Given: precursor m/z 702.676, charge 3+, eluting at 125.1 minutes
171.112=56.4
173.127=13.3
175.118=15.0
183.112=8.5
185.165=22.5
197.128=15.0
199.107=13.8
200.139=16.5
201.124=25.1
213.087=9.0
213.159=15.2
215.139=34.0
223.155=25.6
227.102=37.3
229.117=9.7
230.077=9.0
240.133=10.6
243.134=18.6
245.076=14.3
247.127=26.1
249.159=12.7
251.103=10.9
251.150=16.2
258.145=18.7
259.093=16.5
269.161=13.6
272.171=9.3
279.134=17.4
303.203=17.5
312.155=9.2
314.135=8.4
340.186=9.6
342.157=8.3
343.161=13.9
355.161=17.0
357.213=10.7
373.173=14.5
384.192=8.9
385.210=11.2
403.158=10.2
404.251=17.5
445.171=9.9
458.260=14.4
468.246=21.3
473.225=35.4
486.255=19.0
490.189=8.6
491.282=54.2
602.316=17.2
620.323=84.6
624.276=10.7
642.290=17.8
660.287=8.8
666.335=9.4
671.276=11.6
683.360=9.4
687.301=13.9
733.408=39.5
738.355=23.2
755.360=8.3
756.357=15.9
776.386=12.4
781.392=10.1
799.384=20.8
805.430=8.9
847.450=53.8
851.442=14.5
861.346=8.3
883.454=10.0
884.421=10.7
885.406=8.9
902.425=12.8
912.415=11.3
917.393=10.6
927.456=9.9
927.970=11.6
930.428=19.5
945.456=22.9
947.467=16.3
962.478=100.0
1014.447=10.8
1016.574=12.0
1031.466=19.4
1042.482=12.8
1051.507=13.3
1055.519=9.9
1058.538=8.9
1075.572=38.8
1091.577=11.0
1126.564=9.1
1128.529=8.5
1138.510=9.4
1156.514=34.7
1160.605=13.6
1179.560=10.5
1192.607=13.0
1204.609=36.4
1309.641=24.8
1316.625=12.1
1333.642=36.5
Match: GISSGGNSLEELDNLESTGVK (secure)
Modified residues: none
Formula: C86H144N24O37
Bonds covered: 13 of 20
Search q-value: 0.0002
Organism: Aquifex aeolicus
Measured neutral mass: 2105.006 Da
Specificity: one end was not made by the enzyme
Marked peaks: {"y3": 303.203, "y4": 404.251, "y5": 491.282, "y6": 620.323, "y7": 733.408, "y8": 847.450, "y9": 962.478, "y10": 1075.572, "y11": 1204.609, "y12": 1333.642, "b2": 171.112, "b3": 258.145, "b8": 660.287, "b10": 902.425, "b11": 1031.466, "y6-H2O": 602.316, "y9-NH3": 945.456, "y9-NH3(2+)": 473.225, "y10-NH3": 1058.538, "y12-NH3": 1316.625, "b3-H2O": 240.133, "b5-H2O": 384.192, "b8-H2O": 642.290, "b9-H2O": 755.360, "b9-NH3": 756.357, "b10-H2O": 884.421, "b10-NH3": 885.406, "b11-NH3": 1014.447, "int IS-CO": 173.127, "int IS-H2O": 183.112, "int IS": 201.124, "int LE-CO": 215.139, "int LD": 229.117, "int DN": 230.077, "int LE": 243.134, "int EE": 259.093, "int LDN": 343.161}

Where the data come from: Sample species: Aquifex aeolicus. Cleavage enzyme: trypsin. Tandem mass spectra were obtained on Q Exactive by means of HCD fragmentation.